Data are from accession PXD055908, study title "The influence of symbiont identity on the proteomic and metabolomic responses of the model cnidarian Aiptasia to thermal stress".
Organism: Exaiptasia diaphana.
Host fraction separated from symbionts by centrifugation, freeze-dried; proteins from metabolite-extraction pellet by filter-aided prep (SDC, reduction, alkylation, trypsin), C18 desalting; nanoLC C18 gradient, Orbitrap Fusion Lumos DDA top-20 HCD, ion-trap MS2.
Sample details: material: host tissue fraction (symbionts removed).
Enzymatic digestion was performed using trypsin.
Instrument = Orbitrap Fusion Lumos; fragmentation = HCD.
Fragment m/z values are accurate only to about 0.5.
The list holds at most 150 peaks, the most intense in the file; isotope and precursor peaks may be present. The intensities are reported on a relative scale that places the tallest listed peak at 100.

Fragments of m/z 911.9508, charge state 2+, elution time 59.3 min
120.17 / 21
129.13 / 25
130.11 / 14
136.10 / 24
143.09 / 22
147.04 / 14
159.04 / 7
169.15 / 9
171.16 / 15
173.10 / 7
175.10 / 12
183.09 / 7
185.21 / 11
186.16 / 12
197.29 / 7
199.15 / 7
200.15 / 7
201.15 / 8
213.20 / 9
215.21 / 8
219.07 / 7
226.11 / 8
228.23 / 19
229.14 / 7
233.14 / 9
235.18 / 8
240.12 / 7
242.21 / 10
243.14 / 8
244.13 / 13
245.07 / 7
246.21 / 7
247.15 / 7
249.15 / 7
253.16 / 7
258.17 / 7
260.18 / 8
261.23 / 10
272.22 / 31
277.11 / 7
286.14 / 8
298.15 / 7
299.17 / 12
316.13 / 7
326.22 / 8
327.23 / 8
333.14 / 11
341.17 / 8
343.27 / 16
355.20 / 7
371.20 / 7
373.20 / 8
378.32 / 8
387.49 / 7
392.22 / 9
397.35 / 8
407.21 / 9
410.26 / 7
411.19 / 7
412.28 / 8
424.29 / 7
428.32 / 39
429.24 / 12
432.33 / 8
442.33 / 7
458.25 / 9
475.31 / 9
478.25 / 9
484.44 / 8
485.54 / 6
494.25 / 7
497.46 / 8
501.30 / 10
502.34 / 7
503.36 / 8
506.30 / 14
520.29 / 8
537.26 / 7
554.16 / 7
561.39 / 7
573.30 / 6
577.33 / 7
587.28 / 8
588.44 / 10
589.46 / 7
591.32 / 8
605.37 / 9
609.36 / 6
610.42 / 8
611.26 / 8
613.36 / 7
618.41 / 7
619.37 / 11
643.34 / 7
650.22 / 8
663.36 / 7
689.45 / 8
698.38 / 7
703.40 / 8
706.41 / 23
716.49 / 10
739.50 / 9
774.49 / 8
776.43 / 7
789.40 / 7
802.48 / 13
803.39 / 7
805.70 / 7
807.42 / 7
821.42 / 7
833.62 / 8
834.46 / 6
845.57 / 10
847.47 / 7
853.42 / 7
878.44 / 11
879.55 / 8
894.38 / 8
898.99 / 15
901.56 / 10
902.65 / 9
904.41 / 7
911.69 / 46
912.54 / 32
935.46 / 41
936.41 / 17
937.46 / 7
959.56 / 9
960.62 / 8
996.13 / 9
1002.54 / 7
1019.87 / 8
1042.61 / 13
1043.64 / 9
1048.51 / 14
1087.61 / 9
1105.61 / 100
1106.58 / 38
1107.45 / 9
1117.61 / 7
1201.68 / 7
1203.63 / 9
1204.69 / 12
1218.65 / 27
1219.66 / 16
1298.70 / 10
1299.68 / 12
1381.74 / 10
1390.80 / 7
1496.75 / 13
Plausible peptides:
- VAGVDYIGLGGDYDGVPR, 0.99
Error: -1.5 ppm
Intensity explained: 36%
Cleavages seen: 15 of 17
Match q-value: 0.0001
Residues whose order the peaks leave open: V1-A2, Y13-D14
Labelled peaks: y1 +R = 175.10; y2 +P = 272.22; y3 +V = 371.20; y4 +G = 428.32; y6 +YD = 706.41; y7 +D = 821.42; y8 +G = 878.44; y9 +G = 935.46; y10 +L = 1048.51; y11 +G = 1105.61; y12 +I = 1218.65; y13 +Y = 1381.74; y14 +D = 1496.75; b2 +VA = 171.16; b3 +G = 228.23; b4 +V = 327.23; b5 +D = 442.33; b6 +Y = 605.37; b11 = 1002.54; b12 +D = 1117.61; y4-H2O = 410.26; y11-H2O = 1087.61; y12-NH3 = 1201.68; b5-H2O = 424.29; b6-H2O = 587.28; a2 = 143.09; a3 = 200.15; a4 = 299.17; a6 = 577.33; Y immonium = 136.10; y4 13C = 429.24; y8 13C = 879.55; y9 13C = 936.41; y11 13C = 1106.58; y12 13C = 1219.66